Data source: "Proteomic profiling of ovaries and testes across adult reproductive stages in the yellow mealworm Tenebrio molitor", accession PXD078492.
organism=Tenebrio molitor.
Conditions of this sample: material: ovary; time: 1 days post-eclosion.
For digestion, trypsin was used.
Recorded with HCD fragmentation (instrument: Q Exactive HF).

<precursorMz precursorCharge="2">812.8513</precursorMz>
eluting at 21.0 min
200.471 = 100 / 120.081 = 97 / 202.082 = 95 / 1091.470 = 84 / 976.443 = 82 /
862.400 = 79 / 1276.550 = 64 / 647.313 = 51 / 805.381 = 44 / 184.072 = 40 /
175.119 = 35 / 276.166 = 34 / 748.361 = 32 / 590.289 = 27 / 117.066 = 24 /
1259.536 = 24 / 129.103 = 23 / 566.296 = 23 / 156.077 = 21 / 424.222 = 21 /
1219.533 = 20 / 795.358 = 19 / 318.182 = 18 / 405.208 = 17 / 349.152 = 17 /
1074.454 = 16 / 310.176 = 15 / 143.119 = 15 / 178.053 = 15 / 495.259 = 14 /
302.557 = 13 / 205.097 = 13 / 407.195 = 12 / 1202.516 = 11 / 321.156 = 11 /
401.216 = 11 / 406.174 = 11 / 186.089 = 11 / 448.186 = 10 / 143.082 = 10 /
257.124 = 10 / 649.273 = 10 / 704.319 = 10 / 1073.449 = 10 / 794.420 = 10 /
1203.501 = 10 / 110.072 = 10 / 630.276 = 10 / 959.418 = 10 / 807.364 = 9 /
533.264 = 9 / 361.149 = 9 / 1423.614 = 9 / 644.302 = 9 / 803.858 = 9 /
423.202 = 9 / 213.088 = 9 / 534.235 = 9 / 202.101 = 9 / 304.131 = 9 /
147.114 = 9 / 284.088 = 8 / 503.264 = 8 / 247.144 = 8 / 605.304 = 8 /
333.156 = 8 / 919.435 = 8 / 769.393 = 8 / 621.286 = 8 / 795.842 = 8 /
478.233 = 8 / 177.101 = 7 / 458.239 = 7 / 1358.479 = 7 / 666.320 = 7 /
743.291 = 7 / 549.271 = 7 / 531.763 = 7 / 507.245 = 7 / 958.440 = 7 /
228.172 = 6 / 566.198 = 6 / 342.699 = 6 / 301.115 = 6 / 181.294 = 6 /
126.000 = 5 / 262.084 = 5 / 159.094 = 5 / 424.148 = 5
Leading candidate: [Carbamidomethyl]-SGFGQDNGGTGGQETR
Reliability: moderate
Annotation:
ion	m/z
y1	175.119
y2	276.166
y3	405.208
y4	533.264
y5	590.289
y6	647.313
y7	748.361
y8	805.381
y9	862.400
y10	976.443
y11	1091.470
y12	1219.533
y13	1276.550
y14	1423.614
b2	202.082
b3	349.152
b4	406.174
b5	534.235
y6-NH3	630.276
y10-H2O	958.440
y10-NH3	959.418
y11-H2O	1073.449
y11-NH3	1074.454
y12-NH3	1202.516
y13-NH3	1259.536
b2-H2O	184.072
a1	117.066
a3	321.156
internal GF-CO	177.101
internal GQ	186.089
internal GF	205.097
internal GQD	301.115
internal FGQ	333.156
Imm-F	120.081